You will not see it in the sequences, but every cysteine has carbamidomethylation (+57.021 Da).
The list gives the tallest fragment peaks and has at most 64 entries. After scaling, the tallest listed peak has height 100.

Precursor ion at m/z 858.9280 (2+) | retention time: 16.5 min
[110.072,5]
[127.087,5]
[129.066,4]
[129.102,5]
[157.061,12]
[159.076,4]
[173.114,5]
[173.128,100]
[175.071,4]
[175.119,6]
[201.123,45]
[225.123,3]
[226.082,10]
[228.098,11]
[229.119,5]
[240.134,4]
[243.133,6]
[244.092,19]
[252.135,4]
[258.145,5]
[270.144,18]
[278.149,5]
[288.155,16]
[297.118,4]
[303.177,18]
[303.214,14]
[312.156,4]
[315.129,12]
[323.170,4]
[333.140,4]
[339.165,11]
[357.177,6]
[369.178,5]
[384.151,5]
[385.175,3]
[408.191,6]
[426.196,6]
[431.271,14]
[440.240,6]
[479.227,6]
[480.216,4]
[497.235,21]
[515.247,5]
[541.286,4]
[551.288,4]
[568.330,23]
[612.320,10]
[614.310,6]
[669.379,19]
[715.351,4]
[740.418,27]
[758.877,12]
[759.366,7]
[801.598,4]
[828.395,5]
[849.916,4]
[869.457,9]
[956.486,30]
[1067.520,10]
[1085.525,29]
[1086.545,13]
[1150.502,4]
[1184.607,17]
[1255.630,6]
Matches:
1. SLSSSAVESEATHQRK	confident
Mass error: -1.4 ppm
Matched intensity: 66%
From protein: DNA repair protein RAD52 homolog (RAD52, P43351)
Species: Homo sapiens
Neutral mass: 1715.841 Da
Stretches of unproven order: S1-L2, R15-K16
Labelled peaks:
immonium H	110.072
y1-18	129.102
int SS-18	157.061
int SA	159.076
a2	173.128
int SS	175.071
b2	201.123
int VE	229.119
int SAV-18	240.134
int SAV	258.145
b3-18	270.144
b3	288.155
y2	303.214
int SSSA	333.140
b4-18	357.177
y3	431.271
b6-18	515.247
y4	568.330
b7-18	614.310
y5	669.379
y13^2	715.351
y6	740.418
y14^2	758.877
precursor-18^2	849.916
y7	869.457
y8	956.486
y9-18	1067.520
y9	1085.525
y10	1184.607
y11	1255.630

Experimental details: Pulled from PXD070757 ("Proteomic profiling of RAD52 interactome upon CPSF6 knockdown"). Taxonomy: Homo sapiens. The sample: strain: HEK293T; material: cells; treatment: RAD52-FLAG bait; extract: anti-FLAG immunoprecipitation. Enzyme: trypsin. These are HCD spectra acquired on Q Exactive.